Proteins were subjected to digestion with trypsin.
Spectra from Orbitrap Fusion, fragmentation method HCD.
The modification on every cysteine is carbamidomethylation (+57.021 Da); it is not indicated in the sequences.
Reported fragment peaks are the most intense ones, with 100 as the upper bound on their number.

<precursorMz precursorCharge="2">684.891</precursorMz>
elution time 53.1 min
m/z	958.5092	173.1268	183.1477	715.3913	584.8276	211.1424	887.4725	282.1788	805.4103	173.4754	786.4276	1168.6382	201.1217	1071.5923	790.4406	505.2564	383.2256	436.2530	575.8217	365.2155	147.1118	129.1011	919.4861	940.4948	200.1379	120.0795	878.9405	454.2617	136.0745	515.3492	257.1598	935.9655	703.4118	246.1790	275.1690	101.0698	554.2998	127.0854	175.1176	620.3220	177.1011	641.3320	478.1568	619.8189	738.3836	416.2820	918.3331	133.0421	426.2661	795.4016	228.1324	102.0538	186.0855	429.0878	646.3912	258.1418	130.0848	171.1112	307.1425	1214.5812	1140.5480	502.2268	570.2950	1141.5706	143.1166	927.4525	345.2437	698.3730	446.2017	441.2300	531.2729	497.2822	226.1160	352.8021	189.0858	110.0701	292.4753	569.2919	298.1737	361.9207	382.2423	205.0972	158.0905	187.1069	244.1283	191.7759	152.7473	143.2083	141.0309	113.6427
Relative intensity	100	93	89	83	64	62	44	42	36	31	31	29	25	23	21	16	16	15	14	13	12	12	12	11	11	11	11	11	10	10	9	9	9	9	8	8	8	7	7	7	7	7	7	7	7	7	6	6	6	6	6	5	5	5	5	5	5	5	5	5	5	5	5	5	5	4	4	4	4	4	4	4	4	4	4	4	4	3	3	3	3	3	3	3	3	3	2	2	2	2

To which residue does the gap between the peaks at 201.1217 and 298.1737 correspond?
That is a gap of 97.0520, so it matches proline (P) (residue mass 97.0528).

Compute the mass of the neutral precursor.
First m/z − 1.00728, then × 2: 1367.767 Da.

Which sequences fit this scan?
TVPLATAPITEQK
ID confidence: very strong
Alternative assignments: -

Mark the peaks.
{"immonium Q": 101.0698, "immonium E": 102.0538, "y1-H2O": 129.1011, "y1-NH3": 130.0848, "y1": 147.1118, "a2": 173.1268, "PL-CO internal": 183.1477, "b2": 201.1217, "PL internal": 211.1424, "ATA-H2O internal": 226.1160, "ATA internal": 244.1283, "y2-H2O": 257.1598, "y2-NH3": 258.1418, "y2": 275.1690, "PLA internal": 282.1788, "b3": 298.1737, "PLAT internal": 383.2256, "PITE internal": 441.2300, "PLATA internal": 454.2617, "y4": 505.2564, "y11-H2O++": 575.8217, "y11++": 584.8276, "y6-NH3": 698.3730, "y6": 715.3913, "y7": 786.4276, "y8": 887.4725, "y9-H2O": 940.4948, "y9": 958.5092, "y10": 1071.5923, "y11": 1168.6382}

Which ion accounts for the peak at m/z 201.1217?
mz=201.1217; ion=b2; description=the first 2 residues (TV), charge 1+